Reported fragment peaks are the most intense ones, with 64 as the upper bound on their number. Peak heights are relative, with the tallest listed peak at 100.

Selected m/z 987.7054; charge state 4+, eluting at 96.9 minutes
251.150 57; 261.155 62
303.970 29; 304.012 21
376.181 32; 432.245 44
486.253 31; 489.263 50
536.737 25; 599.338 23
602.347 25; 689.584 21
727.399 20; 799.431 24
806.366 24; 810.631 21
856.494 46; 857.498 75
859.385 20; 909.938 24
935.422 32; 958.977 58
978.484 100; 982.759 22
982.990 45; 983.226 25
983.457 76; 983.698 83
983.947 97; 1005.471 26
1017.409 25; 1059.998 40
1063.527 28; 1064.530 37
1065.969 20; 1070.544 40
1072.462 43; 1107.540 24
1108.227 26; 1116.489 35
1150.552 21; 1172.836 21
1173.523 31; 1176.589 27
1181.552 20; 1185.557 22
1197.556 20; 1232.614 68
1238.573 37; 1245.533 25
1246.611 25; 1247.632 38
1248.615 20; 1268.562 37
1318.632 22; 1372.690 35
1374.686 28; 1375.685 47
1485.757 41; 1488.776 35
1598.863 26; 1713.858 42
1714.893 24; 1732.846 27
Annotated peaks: 432.245: y4, 806.366: y7, 935.422: y8, 1072.462: y9, 536.737: y9²⁺, 1185.557: y10, 909.938: y16²⁺, 978.484: y17²⁺, 1059.998: y18²⁺, 1238.573: y21²⁺, 1017.409: b9, 1116.489: b10, 1245.533: b11, 1268.562: b22²⁺, 1172.836: b30³⁺, 1107.540: y19-H2O²⁺, 983.457: precursor-NH3⁴⁺
What it could be: {"KDDNNESDVVENLDEIYHTGTFVQIHEMQDLGDK": "90%"}
Modifications: none
Molecular formula: C167H255N45O64S
Mass error: +3.1 ppm
Bonds covered: 13 of 33
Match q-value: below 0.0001
Measured neutral mass: 3946.792 Da
Stretches of unproven order: K1-V9, N12-L13, D14-I16, T19-F22, V23-Q24, M28-D30, L31-K34

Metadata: Sample: Bos taurus. Experimental condition: material: hypothalamic arcuate nucleus. Enzyme: trypsin. Setup: Q Exactive HF, HCD.